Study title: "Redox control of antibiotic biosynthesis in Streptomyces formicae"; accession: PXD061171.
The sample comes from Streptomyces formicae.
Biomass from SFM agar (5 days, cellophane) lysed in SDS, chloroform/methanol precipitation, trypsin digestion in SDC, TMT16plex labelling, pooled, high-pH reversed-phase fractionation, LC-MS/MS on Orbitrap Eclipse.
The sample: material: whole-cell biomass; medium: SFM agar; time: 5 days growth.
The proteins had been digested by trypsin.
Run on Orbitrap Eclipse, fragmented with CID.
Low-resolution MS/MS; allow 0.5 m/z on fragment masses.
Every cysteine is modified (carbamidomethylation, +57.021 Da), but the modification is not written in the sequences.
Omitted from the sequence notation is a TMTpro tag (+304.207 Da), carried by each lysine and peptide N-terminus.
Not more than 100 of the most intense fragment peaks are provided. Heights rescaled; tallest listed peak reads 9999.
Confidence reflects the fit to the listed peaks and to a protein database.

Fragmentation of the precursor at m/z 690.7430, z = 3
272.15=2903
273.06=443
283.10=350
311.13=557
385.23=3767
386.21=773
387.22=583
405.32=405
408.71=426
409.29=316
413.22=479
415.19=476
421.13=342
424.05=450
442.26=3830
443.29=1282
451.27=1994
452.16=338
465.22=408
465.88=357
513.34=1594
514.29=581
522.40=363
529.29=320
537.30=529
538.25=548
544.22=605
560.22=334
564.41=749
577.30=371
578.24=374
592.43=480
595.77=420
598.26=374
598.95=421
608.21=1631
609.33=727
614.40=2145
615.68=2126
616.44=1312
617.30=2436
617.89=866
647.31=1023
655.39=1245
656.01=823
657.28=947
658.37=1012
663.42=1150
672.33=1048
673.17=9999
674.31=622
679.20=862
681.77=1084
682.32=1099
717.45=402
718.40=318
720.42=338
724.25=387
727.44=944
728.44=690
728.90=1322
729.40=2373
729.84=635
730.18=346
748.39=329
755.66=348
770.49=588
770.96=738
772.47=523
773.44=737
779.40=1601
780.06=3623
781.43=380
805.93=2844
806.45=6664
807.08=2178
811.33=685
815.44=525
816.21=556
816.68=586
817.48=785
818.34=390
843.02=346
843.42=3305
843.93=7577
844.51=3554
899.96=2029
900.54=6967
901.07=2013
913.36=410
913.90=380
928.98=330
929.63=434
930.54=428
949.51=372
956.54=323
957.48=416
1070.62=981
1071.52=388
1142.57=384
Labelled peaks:
| m/z | ion |
|---|---|
| 272.15 | y2 |
| 385.23 | y3 |
| 386.21 | y3 isotope |
| 442.26 | y4 |
| 443.29 | y4 isotope |
| 513.34 | y5 |
| 514.29 | y5 isotope |
| 614.40 | y6 |
| 663.42 | b10-H2O(2+) |
| 672.33 | b10(2+) |
| 717.45 | b4 |
| 727.44 | y7 |
| 729.40 | b11(2+) |
| 779.40 | b12(2+) |
| 805.93 | b13-H2O(2+) |
| 843.93 | b14(2+) |
| 899.96 | b15(2+) |
| 929.63 | b6 |
Hits: {"AEVLVLGDELLTAGLPR": "90%"}
Mods: only the fixed ones | Elemental formula: C87[13C]7H161N21[15N]2O28 | Monoisotopic mass: 2069.2057 Da | Precursor error: +0.7 ppm | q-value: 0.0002 | Taxon: Streptomyces formicae | Neutral mass: 2069.207 Da